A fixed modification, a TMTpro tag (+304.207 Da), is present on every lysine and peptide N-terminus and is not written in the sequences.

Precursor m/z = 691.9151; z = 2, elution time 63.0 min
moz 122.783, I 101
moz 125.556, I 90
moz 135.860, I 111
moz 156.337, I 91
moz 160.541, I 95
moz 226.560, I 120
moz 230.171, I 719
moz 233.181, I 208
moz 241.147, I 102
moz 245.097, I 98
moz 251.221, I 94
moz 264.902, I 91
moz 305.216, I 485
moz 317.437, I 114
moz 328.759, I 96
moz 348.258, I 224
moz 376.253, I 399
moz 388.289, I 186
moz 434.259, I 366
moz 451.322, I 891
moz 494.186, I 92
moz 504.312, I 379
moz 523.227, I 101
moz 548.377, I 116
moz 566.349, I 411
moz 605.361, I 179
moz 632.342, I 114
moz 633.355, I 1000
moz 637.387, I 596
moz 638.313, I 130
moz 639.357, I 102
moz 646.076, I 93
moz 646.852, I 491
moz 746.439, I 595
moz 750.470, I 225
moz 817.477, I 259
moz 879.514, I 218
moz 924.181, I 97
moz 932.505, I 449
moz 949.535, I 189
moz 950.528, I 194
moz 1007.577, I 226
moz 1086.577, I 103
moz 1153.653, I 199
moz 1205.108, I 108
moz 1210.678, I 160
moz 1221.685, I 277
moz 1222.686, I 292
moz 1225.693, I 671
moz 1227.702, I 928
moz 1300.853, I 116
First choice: AQEIADK (confidence 99%)
PTMs: only the fixed ones | Formula: C48[13C]14H105N11[15N]4O19 | Intensity explained: 47% | Backbone bonds with an ion: 6 of 6 | Source protein: Astrotactin-1 (Astn1, Q61137) | Location: 1161-1167 | Organism: Mus musculus
Identified fragments:
305.22  whole tag
348.26  a(1)
376.25  b(1)
451.32  y(1)
504.31  b(2)
566.35  y(2)
605.36  a(3)
633.36  b(3)
637.39  y(3)
746.44  b(4)
750.47  y(4)
817.48  b(5)
879.51  y(5)
932.51  b(6)
1007.58  y(6)

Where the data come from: organism=Mus musculus. The study examines how protein solubility changes in the mouse hippocampus during aging, profiling soluble and insoluble protein fractions. Samples from different ages and fractions were labelled with 18-plex TMT, pooled, and fractionated by basic pH reverse phase chromatography, so each run holds all conditions. The sample: run type: fraction series; material: hippocampus; fraction: 34. Protein digestion was performed with trypsin. Data were collected with HCD fragmentation on Orbitrap Exploris 480.